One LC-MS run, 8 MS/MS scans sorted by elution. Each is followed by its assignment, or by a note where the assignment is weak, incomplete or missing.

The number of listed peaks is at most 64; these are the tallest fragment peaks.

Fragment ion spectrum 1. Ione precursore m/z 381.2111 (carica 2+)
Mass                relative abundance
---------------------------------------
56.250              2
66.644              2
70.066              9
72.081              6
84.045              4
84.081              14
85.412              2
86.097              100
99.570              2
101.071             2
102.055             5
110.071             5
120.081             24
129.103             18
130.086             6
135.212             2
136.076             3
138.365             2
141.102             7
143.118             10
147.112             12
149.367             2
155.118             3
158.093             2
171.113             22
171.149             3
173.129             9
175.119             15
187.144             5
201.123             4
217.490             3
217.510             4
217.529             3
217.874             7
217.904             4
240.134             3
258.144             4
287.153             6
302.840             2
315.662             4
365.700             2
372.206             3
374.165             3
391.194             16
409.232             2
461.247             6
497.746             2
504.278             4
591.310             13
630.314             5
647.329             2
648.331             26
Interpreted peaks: [(86.097, "imm(L/I)"), (648.331, "y6"), (171.113, "b2"), (391.194, "y3"), (175.119, "y1"), (591.310, "y5"), (143.118, "a2"), (173.129, "int(SL-28)"), (287.153, "y5-18(2+)"), (102.055, "imm(E)"), (258.144, "b3"), (84.045, "imm(E-18)"), (315.662, "y6-18(2+)"), (201.123, "int(SL)"), (504.278, "y4"), (374.165, "y3-17"), (372.206, "precursor-18(2+)"), (240.134, "b3-18"), (158.093, "y1-17")]
Matches:
  LGSLSER - 0.85
Mods: none
Bond coverage: 5 of 6
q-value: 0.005
Residues the ladder does not order: S5-E6

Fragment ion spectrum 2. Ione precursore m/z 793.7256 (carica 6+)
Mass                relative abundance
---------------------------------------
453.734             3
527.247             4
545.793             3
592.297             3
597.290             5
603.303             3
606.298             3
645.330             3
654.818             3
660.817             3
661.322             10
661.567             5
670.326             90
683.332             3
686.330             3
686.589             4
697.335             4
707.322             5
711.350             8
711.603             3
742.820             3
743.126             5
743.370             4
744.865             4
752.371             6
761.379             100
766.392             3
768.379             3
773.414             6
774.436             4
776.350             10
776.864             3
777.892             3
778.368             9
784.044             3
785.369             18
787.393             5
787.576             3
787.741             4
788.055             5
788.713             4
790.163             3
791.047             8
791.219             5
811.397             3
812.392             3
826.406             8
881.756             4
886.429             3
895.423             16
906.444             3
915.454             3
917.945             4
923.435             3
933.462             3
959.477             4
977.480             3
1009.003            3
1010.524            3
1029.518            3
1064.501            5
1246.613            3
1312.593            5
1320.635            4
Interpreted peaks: none made
Matches: unassigned

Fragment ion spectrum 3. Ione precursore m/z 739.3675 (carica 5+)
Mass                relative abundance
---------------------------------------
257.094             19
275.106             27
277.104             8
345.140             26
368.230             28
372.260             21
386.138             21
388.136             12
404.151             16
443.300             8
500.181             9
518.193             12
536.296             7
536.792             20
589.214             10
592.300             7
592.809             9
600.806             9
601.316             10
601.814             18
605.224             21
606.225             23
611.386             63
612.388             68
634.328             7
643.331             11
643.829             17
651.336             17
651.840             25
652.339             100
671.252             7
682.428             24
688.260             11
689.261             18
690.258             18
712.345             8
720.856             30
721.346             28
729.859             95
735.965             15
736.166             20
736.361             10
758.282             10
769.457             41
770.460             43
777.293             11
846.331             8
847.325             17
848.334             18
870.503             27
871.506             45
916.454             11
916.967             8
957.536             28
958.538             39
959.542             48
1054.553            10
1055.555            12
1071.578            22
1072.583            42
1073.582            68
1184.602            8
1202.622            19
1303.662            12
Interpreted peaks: none made
Matches: none found

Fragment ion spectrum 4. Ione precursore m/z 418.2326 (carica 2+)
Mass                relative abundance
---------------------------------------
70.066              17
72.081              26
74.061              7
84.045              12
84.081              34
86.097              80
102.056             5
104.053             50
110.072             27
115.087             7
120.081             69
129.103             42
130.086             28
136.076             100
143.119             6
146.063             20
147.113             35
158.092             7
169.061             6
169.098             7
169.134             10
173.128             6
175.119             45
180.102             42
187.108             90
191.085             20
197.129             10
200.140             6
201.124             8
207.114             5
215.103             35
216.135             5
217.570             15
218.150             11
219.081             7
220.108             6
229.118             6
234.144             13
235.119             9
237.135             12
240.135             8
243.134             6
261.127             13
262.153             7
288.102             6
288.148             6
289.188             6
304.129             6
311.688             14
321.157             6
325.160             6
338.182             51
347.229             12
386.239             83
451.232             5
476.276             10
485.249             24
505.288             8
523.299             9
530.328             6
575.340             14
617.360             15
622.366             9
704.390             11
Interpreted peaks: [(86.097, "imm(L/I)"), (104.053, "imm(M)"), (129.103, "y1-18"), (147.113, "y1"), (84.081, "imm(K-17)"), (130.086, "y1-17"), (72.081, "imm(V)"), (575.340, "y5"), (234.144, "y2"), (261.127, "b2"), (347.229, "y3"), (84.045, "imm(E-18)"), (197.129, "b2-64"), (476.276, "y4"), (216.135, "y2-18"), (102.056, "imm(E)")]
Matches:
  M(+15.99)LVELSK - 0.60
  LM(+15.99)VELSK - 0.25

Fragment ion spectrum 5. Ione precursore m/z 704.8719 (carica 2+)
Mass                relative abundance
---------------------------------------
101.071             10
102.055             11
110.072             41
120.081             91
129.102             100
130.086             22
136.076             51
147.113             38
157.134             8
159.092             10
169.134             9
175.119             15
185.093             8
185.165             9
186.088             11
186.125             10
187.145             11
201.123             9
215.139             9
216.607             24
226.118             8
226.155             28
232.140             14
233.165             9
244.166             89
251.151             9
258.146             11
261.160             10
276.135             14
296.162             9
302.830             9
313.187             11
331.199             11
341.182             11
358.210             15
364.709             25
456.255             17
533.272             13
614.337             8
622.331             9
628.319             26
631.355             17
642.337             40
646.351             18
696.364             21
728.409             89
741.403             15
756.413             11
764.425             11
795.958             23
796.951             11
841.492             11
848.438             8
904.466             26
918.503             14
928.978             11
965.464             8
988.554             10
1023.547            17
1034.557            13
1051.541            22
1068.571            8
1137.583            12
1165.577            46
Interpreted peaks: [(129.102, "y1-18"), (120.081, "imm(F)"), (244.166, "y2"), (136.076, "imm(Y)"), (1165.577, "b9"), (147.113, "y1"), (226.155, "y2-18"), (904.466, "b7"), (628.319, "b5"), (130.086, "y1-17"), (1051.541, "b8"), (696.364, "precursor-17(2+)"), (1023.547, "a8"), (741.403, "b6"), (358.210, "y3"), (1137.583, "a9"), (341.182, "y3-17"), (159.092, "imm(W)")]
Matches:
  RLWGDIYFNPK - 0.95
Mods: none
Bond coverage: 6 of 10
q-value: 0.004
Residues the ladder does not order: R1-D5
Likely interfering peptide: VRAEWPKEQFIPPYVPR [z=3] - y1 175.119, b4 456.255, y5 631.355, b5 642.337, y6 728.409, y7 841.492

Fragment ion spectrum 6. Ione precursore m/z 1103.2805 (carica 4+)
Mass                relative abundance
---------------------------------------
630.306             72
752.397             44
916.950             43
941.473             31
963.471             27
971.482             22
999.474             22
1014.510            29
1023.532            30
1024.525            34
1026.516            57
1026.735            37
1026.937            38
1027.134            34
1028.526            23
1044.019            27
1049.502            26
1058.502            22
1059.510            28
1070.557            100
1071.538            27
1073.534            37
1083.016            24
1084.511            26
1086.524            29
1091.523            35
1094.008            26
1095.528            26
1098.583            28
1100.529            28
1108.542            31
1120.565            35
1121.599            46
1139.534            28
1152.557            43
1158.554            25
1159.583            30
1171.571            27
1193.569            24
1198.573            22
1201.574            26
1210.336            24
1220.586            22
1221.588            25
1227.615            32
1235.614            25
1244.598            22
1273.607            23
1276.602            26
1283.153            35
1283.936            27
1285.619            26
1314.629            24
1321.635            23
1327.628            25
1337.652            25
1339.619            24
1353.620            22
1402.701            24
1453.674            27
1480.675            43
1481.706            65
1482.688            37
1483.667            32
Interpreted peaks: none made
Matches: no reliable match

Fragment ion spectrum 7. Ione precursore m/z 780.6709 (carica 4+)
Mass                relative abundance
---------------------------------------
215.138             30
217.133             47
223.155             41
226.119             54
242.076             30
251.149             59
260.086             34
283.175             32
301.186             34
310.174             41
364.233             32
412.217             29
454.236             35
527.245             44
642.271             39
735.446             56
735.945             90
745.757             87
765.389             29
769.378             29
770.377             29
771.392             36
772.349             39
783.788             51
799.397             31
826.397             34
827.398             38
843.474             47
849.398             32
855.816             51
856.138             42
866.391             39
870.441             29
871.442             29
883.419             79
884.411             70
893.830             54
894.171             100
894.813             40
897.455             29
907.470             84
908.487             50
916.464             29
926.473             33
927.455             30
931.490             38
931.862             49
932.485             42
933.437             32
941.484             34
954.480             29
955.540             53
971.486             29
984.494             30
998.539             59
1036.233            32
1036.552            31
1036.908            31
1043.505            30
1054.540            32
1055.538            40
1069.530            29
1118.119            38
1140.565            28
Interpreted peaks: none made
Matches: none found

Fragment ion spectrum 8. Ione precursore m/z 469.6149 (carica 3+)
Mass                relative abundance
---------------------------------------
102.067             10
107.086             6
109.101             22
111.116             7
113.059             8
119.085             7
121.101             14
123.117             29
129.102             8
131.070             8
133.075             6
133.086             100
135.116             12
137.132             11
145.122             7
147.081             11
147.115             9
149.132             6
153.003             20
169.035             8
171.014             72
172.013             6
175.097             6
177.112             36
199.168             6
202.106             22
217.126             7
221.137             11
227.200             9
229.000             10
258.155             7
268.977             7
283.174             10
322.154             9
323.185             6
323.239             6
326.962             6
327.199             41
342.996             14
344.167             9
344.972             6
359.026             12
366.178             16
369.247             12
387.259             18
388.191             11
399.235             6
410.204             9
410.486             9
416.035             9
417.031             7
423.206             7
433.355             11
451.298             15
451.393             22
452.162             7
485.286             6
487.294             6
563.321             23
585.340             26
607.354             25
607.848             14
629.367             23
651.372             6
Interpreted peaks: none made
Matches: not identified

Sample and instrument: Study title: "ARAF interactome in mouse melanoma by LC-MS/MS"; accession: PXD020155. The sample originates from Mus musculus. Cleavage enzyme: trypsin. For these measurements the instrument was Q Exactive HF-X and fragmentation was done by HCD.